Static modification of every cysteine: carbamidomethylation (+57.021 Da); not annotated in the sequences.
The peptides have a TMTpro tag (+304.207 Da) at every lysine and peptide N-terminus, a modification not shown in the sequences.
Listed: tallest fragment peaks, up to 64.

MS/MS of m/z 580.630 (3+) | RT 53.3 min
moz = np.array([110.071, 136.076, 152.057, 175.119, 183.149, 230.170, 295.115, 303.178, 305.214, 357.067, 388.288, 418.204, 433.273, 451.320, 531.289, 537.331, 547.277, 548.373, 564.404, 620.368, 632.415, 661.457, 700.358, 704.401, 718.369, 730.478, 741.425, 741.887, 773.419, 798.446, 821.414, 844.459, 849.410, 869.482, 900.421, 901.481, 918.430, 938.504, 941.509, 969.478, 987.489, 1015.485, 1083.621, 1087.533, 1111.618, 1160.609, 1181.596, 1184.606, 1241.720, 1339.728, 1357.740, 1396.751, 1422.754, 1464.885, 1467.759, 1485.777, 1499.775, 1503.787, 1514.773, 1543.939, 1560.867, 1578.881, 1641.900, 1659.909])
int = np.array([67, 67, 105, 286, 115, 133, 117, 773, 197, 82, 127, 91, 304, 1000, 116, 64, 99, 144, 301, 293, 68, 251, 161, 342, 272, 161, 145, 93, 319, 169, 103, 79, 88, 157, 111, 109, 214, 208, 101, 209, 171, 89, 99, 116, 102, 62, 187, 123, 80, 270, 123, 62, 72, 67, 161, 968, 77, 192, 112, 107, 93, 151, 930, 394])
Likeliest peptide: RQDS(ph)AGPILDGAR, 0.99
Formula: C63[13C]7H120N21[15N]2O26P
Cleavages seen: 8 of 12
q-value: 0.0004
Source protein: Cingulin-like protein 1 (Cgnl1, Q6AW69)
Position in protein: 281-293
Protein's organism: Mus musculus
Precursor neutral mass: 1738.868 Da
Residues whose order the peaks leave open: R1-D3, P7-I8, G11-A12
Peaks accounted for:
303.178  y(3)
704.401  b(3)
773.419  b(4)-H3PO4
175.119  y(1)
1339.728  b(10)-H3PO4
938.504  y(10)-H3PO4
305.214  intact tag
1181.596  y(12)-H3PO4
798.446  y(8)
869.482  y(9)
741.425  y(7)
531.289  y(5)
901.481  b(6)-H3PO4
1111.618  b(8)-H3PO4
418.204  y(4)
844.459  b(5)-H3PO4
1396.751  b(11)-H3PO4

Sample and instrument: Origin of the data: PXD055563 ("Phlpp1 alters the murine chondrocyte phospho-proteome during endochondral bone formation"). The analysed material came from Mus musculus. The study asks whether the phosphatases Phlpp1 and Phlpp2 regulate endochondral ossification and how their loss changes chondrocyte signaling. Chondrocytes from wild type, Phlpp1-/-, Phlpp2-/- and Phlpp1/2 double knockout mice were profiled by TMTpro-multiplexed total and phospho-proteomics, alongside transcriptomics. The protease used was trypsin. Instrument: Orbitrap Fusion Lumos.